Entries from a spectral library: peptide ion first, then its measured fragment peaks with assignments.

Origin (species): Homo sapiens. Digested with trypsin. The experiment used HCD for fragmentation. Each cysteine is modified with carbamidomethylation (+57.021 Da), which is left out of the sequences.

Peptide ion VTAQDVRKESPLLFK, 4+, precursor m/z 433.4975
101.071 23 immonium Q
102.055 10 immonium E
104.052 13
110.071 19
120.080 100 immonium F
127.086 9
128.106 14
129.101 49 y1-H2O
130.085 28 y1-NH3
135.121 31
136.075 31
136.106 11
143.117 18
145.096 52
147.112 36 y1
153.132 10
155.080 11
159.091 13
173.091 21
173.127 27 a2
175.118 9
183.075 9
185.163 11
199.179 18
200.101 9
201.122 21 b2
208.952 9
210.949 10
217.134 11
233.163 9
275.522 9
294.179 21 y2
310.179 8
330.189 7
376.202 31
392.250 8
396.263 7
406.249 11 y10+++
407.264 12 y3
424.726 23
435.199 16
481.606 10
487.277 8 y12+++
499.281 8
509.341 7
509.820 7
510.957 13 y13+++
511.287 15 y13+++ isotope
513.784 8
544.639 15 y14+++
562.314 9
580.383 10
608.868 24 y10++
619.348 9
649.826 15
659.365 14
666.382 25 y11++
667.376 8
681.429 14
721.899 13 y12-NH3++
730.411 33 y12++
751.396 9
765.924 12 y13++
794.516 11
Confidence: 99%

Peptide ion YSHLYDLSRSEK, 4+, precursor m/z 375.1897
102.056 13 immonium E
104.053 6
110.072 23 immonium H
119.050 25
120.081 26
129.103 55 y1-H2O
130.087 32 y1-NH3
136.076 100 immonium Y
143.118 11
147.044 12
147.113 64 y1
185.166 8
195.088 6
197.104 6
197.129 7
201.125 19
204.135 9
208.073 9
215.140 10
225.099 40
240.135 7
241.133 6
249.124 5
249.161 10
251.151 7
256.155 10
258.144 13 y2-H2O
260.198 25
270.123 6
276.066 13
276.156 8 y2
286.895 6
319.162 19
319.610 7
338.183 10 internal-SHL
341.189 11
343.609 5
350.948 8
355.187 9
357.068 10
357.215 8
360.207 18 y6++
388.162 6 b3
389.239 7
392.960 11
401.726 5
409.710 10
416.551 15 y10+++
417.723 10 y7++
440.238 6
440.730 7
445.563 27 y11+++
453.247 26
462.254 13
499.253 12 y8++
555.793 15 y9++
588.307 5 y5-H2O
606.323 10 y5
616.275 7
709.360 13
781.375 16
834.438 13 y7
835.428 7
997.492 5 y8
Confidence: 99%